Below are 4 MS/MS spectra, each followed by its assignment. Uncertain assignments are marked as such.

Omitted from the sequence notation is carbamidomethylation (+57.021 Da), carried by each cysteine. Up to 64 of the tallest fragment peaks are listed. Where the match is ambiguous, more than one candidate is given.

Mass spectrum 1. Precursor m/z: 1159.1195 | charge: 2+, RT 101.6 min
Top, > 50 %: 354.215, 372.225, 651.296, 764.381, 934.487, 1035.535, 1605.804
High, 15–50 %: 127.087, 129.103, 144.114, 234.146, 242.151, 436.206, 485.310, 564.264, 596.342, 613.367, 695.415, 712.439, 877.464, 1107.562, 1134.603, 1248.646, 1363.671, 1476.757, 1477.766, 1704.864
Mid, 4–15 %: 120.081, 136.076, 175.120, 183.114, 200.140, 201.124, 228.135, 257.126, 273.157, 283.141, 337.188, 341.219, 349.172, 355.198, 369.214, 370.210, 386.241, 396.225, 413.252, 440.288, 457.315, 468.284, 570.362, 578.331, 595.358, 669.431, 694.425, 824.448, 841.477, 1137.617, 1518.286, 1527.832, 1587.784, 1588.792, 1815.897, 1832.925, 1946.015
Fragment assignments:
y2: 234.15
y3: 349.17
y4: 436.21
y5: 564.26
y6: 651.30
y7: 764.38
y8: 877.46
y9: 934.49
y10: 1035.54
y11: 1134.60
y12: 1248.65
y13: 1363.67
y14: 1476.76
y15: 1605.80
y16: 1704.86
y17: 1832.93
y18: 1946.02
b2: 201.12
b3: 372.23
b4: 485.31
b5: 613.37
b6: 712.44
b7: 841.48
y1-H2O: 129.10
y15-H2O: 1587.78
y17-NH3: 1815.90
b2-H2O: 183.11
b3-H2O: 354.22
b3-NH3: 355.20
b4-NH3: 468.28
b5-H2O: 595.36
b5-NH3: 596.34
b6-H2O: 694.43
b6-NH3: 695.42
b7-NH3: 824.45
a4: 457.32
int(QV-CO): 200.14
int(QV): 228.14
int(LQ): 242.15
int(TK(carb)): 273.16
int(LQV): 341.22
int(TK(carb)L): 386.24
int(K(carb)LQ): 413.25
y14 13C: 1477.77
y15-H2O 13C: 1588.79
Best candidate: VTK(carb)LQVELDNVTGLLSQSDSK
ID confidence: 80%
Alternative assignments: (carb)-VTKLQVELDNVTGLLSQSDSK (prob. 20%)
Same sequence; the site is what is uncertain.
Protein's organism: Homo sapiens

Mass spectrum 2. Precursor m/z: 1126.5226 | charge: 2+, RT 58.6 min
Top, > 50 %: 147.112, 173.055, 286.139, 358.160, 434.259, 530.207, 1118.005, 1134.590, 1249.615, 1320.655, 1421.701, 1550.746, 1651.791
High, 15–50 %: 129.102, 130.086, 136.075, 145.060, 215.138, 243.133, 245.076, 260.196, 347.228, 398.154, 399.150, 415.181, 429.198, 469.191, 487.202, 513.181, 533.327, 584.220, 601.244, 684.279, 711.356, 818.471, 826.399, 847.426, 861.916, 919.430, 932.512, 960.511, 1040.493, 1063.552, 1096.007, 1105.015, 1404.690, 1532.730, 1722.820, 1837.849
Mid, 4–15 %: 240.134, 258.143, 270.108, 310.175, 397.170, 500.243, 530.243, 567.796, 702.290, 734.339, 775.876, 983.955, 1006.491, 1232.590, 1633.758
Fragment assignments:
y1: 147.11
y2: 260.20
y3: 347.23
y4: 434.26
y5: 533.33
y7: 818.47
y8: 932.51
y9: 1063.55
y10: 1134.59
y10++: 567.80
y11: 1249.62
y12: 1320.66
y13: 1421.70
y13++: 711.36
y14: 1550.75
y14++: 775.88
y15: 1651.79
y15++: 826.40
y16: 1722.82
y16++: 861.92
y17: 1837.85
y17++: 919.43
y18++: 983.96
y19++: 1040.49
b1: 173.06
b2: 286.14
b3: 415.18
b4: 530.21
b5: 601.24
b6: 702.29
y1-H2O: 129.10
y1-NH3: 130.09
y11-NH3: 1232.59
y14-H2O: 1532.73
b3-H2O: 397.17
b6-H2O: 684.28
a1: 145.06
a2: 258.14
precursor-NH3++: 1118.01
int(LE-CO): 215.14
int(LE): 243.13
int(ED): 245.08
int(LED): 358.16
int(LEDA): 429.20
Best candidate: (carb)-ELEDATETADAMNREVSSLK
ID confidence: 99%
Intensity explained: 82%
Protein's organism: Homo sapiens

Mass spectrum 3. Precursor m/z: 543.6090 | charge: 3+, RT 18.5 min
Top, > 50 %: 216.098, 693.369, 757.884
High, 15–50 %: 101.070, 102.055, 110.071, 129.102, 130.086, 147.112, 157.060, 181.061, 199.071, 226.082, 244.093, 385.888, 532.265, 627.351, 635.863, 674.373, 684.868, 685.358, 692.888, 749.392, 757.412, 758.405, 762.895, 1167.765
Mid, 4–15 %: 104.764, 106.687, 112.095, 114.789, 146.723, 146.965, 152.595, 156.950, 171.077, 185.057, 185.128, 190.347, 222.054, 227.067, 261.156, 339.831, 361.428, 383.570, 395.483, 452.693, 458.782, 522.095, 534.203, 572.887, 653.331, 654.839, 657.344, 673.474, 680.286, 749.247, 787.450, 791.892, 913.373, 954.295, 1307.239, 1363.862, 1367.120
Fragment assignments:
y1: 147.11
y2: 261.16
y6: 787.45
y10++: 635.86
y11++: 693.37
y12++: 757.88
b2: 244.09
y1-H2O: 129.10
y1-NH3: 130.09
y5-NH3: 657.34
y10-NH3++: 627.35
b2-H2O: 226.08
b2-NH3: 227.07
a2: 216.10
Q immonium: 101.07
E immonium: 102.06
Best candidate: NEN(deam)ARQQLERQNK
ID confidence: 75%
Alternative assignments: NENARQ(deam)QLERQNK (prob. 15%); NENARQQ(deam)LERQNK (prob. 10%)
Same sequence; the site is what is uncertain.
Protein's organism: Homo sapiens

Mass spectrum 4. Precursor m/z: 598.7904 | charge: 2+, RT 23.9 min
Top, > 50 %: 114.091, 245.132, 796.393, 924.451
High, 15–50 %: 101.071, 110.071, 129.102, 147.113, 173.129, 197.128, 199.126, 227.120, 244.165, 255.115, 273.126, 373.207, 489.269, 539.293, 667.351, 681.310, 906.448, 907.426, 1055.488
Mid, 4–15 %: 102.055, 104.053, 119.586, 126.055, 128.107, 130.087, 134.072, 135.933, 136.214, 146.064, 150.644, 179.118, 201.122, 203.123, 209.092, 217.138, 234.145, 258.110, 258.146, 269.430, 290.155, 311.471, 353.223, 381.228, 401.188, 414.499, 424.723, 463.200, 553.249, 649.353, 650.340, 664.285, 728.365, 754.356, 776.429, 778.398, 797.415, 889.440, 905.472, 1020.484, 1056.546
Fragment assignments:
y1: 147.11
y2: 244.17
y3: 381.23
y5: 539.29
y6: 667.35
y7: 796.39
y8: 924.45
y9: 1055.49
b2: 273.13
b3: 401.19
y1-H2O: 129.10
y1-NH3: 130.09
y8-H2O: 906.45
y8-NH3: 907.43
b2-H2O: 255.12
a1: 114.09
a2: 245.13
int(QE): 258.11
Q immonium: 101.07
E immonium: 102.06
M immonium: 104.05
H immonium: 110.07
Best candidate: (ac)-VMQEQGTHPK
ID confidence: 99%
Intensity explained: 65%
Protein's organism: Homo sapiens

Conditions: Organism(s): Homo sapiens. Protease for the digest: trypsin. How were the ions fragmented? By HCD.